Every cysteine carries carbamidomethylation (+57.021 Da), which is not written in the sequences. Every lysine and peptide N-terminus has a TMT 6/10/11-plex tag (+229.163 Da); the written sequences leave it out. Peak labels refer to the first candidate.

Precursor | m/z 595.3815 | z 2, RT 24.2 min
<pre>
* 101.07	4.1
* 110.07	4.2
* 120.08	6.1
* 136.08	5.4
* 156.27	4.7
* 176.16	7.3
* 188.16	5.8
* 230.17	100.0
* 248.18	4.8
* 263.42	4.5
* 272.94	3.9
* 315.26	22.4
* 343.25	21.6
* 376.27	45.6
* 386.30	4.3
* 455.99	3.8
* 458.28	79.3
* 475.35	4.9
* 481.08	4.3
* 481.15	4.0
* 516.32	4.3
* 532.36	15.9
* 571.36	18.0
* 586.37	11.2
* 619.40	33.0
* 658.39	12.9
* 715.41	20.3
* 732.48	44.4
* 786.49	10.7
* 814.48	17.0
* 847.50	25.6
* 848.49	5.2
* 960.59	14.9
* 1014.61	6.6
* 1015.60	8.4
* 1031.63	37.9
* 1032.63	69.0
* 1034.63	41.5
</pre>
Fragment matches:
mz,ion
230.17,cleaved tag
315.26,a1+
343.25,b1+
376.27,y1+
458.28,b2+
475.35,y2+
532.36,y3+
571.36,b3+
586.37,precursor-H2O++
619.40,y4+
658.39,b4+
715.41,b5+
732.48,y5+
786.49,a6+
814.48,b6+
847.50,y6+
Top hit: LDLSGVK [99%]
Modified residues: only the fixed ones
Chemical formula: C48[13C]8H98N10[15N]2O15
Error: +0.1 ppm
Intensity explained: 65%
Bonds covered: 6 of 6
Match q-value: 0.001
Taxon: Gallus gallus
Measured neutral mass: 1188.748 Da
Residues whose order the peaks leave open: none

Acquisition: The sample under study is from Gallus gallus. The sample: strain: specific-pathogen-free chicken; material: bursa of Fabricius; fraction: 8. The peptides come from proteins digested with trypsin. For these measurements the instrument was Q Exactive Plus and fragmentation was done by HCD.